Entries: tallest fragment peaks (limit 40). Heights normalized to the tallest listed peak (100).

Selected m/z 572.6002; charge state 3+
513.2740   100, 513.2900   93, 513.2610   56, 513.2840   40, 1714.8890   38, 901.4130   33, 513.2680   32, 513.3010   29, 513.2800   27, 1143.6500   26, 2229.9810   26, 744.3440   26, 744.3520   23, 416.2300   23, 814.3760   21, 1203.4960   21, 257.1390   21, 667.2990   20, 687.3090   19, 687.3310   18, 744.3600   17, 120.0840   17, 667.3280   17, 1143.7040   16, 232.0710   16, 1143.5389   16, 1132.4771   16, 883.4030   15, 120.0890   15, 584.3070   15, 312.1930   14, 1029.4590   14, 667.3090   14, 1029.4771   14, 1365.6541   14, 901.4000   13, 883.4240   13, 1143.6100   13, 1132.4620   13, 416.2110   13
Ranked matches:
- KFDEFFSAGCAPGSPR [99%]
Mods: none; Elemental formula: C77H110N20O23S; Explained intensity: 27%; Bonds covered: 8 of 15; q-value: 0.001; Precursor neutral mass: 1714.779 Da; Order not shown by the fragments: K1-F5, G13-R16
Peak labels:
257.1390	y(5)^2
416.2300	y(4)
513.2800	y(5)
584.3070	y(6)
667.3090	b(5)
687.3310	y(7)
744.3440	y(8)
814.3760	b(6)
883.4030	b(7)-H2O
901.4130	b(7)
1029.4590	b(9)
1132.4771	b(10)
1203.4960	b(11)

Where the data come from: The sample is from Homo sapiens. Experimental condition: run type: fraction series; strain: IHW09043; material: HLA-homozygous B lymphoblastoid cells; medium: RPMI with 15% fetal bovine serum and sodium pyruvate; extract: HLA-DQ-bound peptides (SPVL3 antibody affinity eluate); fraction: RP-HPLC fraction 21. The workflow contained no protease digestion step. The instrument in this experiment was TripleTOF 5600.